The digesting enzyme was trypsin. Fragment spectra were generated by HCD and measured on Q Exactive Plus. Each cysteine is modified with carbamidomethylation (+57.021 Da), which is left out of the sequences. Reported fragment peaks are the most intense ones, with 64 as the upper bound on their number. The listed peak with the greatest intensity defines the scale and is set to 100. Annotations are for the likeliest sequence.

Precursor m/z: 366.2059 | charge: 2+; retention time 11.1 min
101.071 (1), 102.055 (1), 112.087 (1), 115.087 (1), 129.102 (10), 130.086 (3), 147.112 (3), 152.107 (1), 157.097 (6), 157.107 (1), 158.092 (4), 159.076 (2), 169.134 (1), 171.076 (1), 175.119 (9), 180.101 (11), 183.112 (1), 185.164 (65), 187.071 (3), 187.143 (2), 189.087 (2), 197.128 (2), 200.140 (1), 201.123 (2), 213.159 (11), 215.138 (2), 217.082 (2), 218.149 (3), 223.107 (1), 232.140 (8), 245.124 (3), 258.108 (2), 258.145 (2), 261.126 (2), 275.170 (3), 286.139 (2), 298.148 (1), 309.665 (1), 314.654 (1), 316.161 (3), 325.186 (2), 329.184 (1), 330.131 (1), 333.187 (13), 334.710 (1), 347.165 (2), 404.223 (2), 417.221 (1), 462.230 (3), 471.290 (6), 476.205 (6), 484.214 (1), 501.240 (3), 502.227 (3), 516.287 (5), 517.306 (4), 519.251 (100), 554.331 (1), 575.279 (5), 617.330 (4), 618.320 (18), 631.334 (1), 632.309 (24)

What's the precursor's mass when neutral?
Applying (m/z − 1.00728) × 2 yields 730.397 Da.

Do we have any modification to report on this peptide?
No, there is none to report.

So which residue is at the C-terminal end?
It is arginine (R).

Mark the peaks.
y(1) 175.119, y(3) 333.187, y(4) 462.230, y(5) 519.251, y(6) 618.320, y(6)++ 309.665, b(2) 213.159, y(1)-H2O 157.107, y(1)-NH3 158.092, y(2)-NH3 245.124, y(3)-NH3 316.161, y(4)-NH3++ 223.107, y(5)-H2O 501.240, y(5)-NH3 502.227, a(2) 185.164, int. VG-CO 129.102, int. VG 157.097, int. AS 159.076, int. GE 187.071, int. GEA 258.108, int. VGE 286.139, immonium E 102.055, immonium R-NH3 112.087

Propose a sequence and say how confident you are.
LVGEASR - 99%

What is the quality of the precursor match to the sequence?
m/z (calc) = 366.2060; error = -0.1 ppm.

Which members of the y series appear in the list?
y1, y3, y4, y5 and y6.

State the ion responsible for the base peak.
The peak at m/z 519.251 comes from y(5), that is, the last 5 residues (GEASR), charge 1+.

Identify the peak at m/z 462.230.
m/z: 462.230 | Ion: y(4) | Description: the last 4 residues (EASR), charge 1+